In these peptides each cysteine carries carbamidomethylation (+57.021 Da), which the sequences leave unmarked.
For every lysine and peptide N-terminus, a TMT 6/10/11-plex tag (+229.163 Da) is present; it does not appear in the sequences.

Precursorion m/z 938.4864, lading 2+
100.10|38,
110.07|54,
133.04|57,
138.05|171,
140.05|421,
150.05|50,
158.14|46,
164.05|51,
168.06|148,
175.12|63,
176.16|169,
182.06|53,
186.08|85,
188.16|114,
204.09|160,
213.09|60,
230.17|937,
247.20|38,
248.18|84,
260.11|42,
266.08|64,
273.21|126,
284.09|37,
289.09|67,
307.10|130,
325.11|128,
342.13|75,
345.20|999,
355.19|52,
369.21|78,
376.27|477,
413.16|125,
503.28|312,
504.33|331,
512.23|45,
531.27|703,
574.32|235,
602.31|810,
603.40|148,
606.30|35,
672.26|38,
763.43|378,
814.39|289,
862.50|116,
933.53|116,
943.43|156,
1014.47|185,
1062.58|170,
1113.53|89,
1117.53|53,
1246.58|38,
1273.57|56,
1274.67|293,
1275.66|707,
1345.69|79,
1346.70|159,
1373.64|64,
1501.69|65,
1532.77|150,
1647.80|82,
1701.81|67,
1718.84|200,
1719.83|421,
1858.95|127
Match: DWAPDEAVCVQK (prob. 0.99)
Formula: C77[13C]8H132N18[15N]2O25S | Calculated monoisotopic mass: 1874.9602 Da | Explained intensity: 59% | Bonds covered: 10 of 11 | Measured neutral mass: 1874.958 Da
Ions assigned:
  376.27 y1
  504.33 y2
  603.40 y3
  763.43 y4
  862.50 y5
  933.53 y6
  1062.58 y7
  1345.69 y10
  345.20 b1
  531.27 b2
  602.31 b3
  814.39 b5
  943.43 b6
  1014.47 b7
  1113.53 b8
  1273.57 b9
  503.28 a2
  574.32 a3
  213.09 internal PD
  260.11 internal VC
  342.13 internal PDE
  413.16 internal APDE
  512.23 internal PDEAV
  672.26 internal PDEAVC
  133.04 imm(C(cam))
  230.17 cleaved tag

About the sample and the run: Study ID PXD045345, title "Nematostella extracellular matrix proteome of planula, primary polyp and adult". The biological source of the sample is Nematostella vectensis. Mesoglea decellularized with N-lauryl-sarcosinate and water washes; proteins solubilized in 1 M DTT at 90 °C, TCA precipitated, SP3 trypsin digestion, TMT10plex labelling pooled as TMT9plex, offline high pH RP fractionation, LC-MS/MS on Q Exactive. Sample conditions: material: decellularized mesoglea (extracellular matrix). The proteins had been digested by trypsin. Spectra from Q Exactive.